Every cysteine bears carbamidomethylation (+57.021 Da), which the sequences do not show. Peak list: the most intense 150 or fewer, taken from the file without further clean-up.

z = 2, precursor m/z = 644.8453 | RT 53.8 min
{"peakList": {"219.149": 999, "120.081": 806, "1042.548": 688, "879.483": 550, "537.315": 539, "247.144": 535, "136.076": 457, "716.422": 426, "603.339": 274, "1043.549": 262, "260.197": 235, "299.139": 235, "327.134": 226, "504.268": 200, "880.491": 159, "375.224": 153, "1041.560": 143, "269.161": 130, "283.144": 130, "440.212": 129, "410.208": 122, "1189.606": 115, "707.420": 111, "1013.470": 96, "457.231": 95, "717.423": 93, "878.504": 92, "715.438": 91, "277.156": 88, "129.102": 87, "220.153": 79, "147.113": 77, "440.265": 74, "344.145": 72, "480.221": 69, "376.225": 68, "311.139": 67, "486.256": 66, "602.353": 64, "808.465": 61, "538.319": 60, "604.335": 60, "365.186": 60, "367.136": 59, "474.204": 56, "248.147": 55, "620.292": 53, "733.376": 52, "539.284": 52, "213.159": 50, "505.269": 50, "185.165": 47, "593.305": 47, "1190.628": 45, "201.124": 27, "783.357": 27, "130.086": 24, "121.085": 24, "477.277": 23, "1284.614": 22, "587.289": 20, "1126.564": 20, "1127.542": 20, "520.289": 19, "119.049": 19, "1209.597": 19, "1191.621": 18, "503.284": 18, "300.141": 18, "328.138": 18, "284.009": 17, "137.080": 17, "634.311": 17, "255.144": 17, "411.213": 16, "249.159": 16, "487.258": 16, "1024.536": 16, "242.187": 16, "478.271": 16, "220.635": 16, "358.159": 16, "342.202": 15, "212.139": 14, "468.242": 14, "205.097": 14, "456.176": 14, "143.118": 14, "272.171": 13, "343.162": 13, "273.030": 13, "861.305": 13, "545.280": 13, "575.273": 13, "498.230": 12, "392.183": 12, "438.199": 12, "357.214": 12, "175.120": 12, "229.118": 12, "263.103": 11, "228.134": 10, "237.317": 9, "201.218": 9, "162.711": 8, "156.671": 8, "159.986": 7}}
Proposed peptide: VFYYLVQ[Deamidated]DLK [99%]
Modifications: deamidation on Q7 | Formula: C64H93N11O17 | Calculated monoisotopic mass: 1287.6751 Da | Explained intensity: 76% | Observed mass: 1287.676 Da | Residues whose order the peaks leave open: none
Matched peaks: 219.15 -> a2, 120.08 -> F immonium, 1042.55 -> y8, 879.48 -> y7, 247.14 -> b2, 136.08 -> Y immonium, 716.42 -> y6, 603.34 -> y5, 1043.55 -> y8 isotope, 260.20 -> y2, 299.14 -> internal YY-CO, 327.13 -> internal YY, 504.27 -> y4, 880.49 -> y7 isotope, 375.22 -> y3, 283.14 -> internal FY-CO, 410.21 -> b3, 1189.61 -> y9, 457.23 -> internal LVQ[Deamidated]D, 717.42 -> y6 isotope, 277.16 -> internal YL, 129.10 -> y1-H2O, 220.15 -> a2 isotope, 147.11 -> y1, 344.15 -> internal VQ[Deamidated]D, 376.23 -> internal YLV, 311.14 -> internal FY, 486.26 -> y4-H2O, 474.20 -> internal FYY, 248.15 -> b2 isotope, 539.28 -> internal YYLV, 213.16 -> internal LV, 505.27 -> internal YLVQ[Deamidated], 185.17 -> internal LV-CO, 201.12 -> internal VQ[Deamidated]-CO, 130.09 -> y1-NH3, 121.09 -> F immonium isotope, 587.29 -> internal FYYL, 300.14 -> internal YY-CO isotope, 328.14 -> internal YY isotope, 137.08 -> Y immonium isotope, 411.21 -> b3 isotope, 249.16 -> internal YL-CO, 487.26 -> y4-H2O isotope, 1024.54 -> y8-H2O, 242.19 -> y2-H2O, 358.16 -> internal Q[Deamidated]DL, 342.20 -> internal LVQ[Deamidated], 357.21 -> y3-H2O, 229.12 -> internal VQ[Deamidated]

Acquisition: Material from Homo sapiens was analysed. Cleavage enzyme: trypsin. The method of fragmentation was HCD.